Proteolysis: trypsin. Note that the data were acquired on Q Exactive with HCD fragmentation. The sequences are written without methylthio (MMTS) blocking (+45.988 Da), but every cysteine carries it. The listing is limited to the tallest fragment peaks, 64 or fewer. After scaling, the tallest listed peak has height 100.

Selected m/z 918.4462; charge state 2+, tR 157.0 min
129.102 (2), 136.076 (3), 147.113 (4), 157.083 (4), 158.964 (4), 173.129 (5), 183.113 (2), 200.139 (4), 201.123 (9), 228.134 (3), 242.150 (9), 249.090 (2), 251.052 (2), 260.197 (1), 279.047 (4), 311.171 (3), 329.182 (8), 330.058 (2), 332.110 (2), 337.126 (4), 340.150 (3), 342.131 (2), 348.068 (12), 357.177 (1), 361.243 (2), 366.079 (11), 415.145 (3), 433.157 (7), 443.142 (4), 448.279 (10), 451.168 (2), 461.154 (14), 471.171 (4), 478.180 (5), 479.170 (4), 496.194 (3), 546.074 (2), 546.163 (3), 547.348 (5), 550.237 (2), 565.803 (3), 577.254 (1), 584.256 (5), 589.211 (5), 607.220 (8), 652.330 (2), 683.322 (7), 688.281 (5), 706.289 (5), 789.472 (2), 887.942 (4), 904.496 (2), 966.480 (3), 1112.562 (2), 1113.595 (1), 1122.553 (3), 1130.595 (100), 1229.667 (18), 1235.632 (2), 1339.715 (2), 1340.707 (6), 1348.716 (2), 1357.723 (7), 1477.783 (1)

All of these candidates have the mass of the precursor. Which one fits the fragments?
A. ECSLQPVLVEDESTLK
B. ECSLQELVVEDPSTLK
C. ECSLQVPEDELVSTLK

Option C. Series b and y, matched ions: 10 for A, 10 for B and 16 for C.

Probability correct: 99%
Labelled peaks: y1-H2O (129.102), y1 (147.113), SL-CO internal (173.129), SL-H2O internal (183.113), QV-CO internal (200.139), SL internal (201.123), QV internal (228.134), LQ internal (242.150), a2 (251.052), y2 (260.197), b2 (279.047), SLQ-H2O internal (311.171), SLQ internal (329.182), PED internal (342.131), b3-H2O (348.068), y3 (361.243), b3 (366.079), y4 (448.279), a4 (451.168), b4-H2O (461.154), PEDE internal (471.171), CSLQ internal (478.180), b4 (479.170), y5 (547.348), y10++ (565.803), PEDEL internal (584.256), b5-H2O (589.211), b5 (607.220), PEDELV internal (683.322), b6-H2O (688.281), b6 (706.289), y7 (789.472), y8 (904.496), y10 (1130.595), y11 (1229.667), y12-H2O (1339.715), y12-NH3 (1340.707), y12 (1357.723)